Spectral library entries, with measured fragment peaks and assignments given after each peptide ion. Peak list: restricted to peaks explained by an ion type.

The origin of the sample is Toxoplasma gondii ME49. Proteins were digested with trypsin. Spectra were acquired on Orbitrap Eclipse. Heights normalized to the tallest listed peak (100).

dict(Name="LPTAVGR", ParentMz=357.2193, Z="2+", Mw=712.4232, mz_values=[600.346, 503.294, 402.246, 331.207, 314.181, 300.677, 270.143, 232.139, 215.114, 211.145, 199.107, 183.149, 175.119, 173.092, 171.113, 158.093, 112.086, 86.096, 74.060, 72.080, 70.065], intensity_values=[25.68, 75.68, 32.32, 12.38, 4.29, 23.99, 4.37, 5.52, 3.44, 5.90, 7.62, 8.21, 32.91, 5.21, 16.13, 12.40, 6.55, 58.94, 4.65, 8.15, 100.00], annotation=["y6", "y5", "y4", "y3", "y3-NH3", "y6++", "internal PTA", "y2", "y2-NH3", "b2", "internal PT", "a2", "y1", "internal TA", "internal AV", "y1-NH3", "immonium R-NH3", "immonium L/I", "immonium T", "immonium V", "immonium P"])
P(correct): 0.99